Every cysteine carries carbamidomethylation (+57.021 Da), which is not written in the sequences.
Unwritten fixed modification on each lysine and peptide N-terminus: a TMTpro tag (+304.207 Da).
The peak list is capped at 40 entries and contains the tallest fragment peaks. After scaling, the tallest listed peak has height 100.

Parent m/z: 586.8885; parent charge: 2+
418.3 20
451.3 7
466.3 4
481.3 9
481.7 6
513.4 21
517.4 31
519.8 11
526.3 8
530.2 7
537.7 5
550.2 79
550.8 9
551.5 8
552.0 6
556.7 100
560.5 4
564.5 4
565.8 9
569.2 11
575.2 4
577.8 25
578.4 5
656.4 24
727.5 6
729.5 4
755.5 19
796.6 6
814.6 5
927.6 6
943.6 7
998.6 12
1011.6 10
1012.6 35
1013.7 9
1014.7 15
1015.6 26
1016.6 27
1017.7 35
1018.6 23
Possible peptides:
1. LVPLSLAR 0.99
Calculated monoisotopic mass: 1171.7613 Da
Mass error: +0.9 ppm
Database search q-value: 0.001
Species: Streptomyces formicae
Precursor neutral mass: 1171.762 Da
Residues whose order the peaks leave open: P3-L4
Assignments:
418.3 20 b1
451.3 7 ?
466.3 4 ?
481.3 9 ?
481.7 6 ?
513.4 21 ?
517.4 31 b2
519.8 11 ?
526.3 8 ?
530.2 7 ?
537.7 5 ?
550.2 79 ?
550.8 9 ?
551.5 8 ?
552.0 6 ?
556.7 100 ?
560.5 4 ?
564.5 4 ?
565.8 9 ?
569.2 11 ?
575.2 4 ?
577.8 25 precursor-H2O++
578.4 5 ?
656.4 24 y6
727.5 6 b4
729.5 4 ?
755.5 19 y7
796.6 6 b5-H2O
814.6 5 b5
927.6 6 b6
943.6 7 ?
998.6 12 b7
1011.6 10 ?
1012.6 35 ?
1013.7 9 ?
1014.7 15 ?
1015.6 26 ?
1016.6 27 ?
1017.7 35 ?
1018.6 23 ?

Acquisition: The biological source of the sample is Streptomyces formicae. Sample details: material: whole-cell biomass; medium: SFM agar; time: 5 days growth. The proteins were cleaved with trypsin. Spectra were recorded on Orbitrap Eclipse using CID fragmentation. The fragment scans are low resolution (about ±0.5 m/z).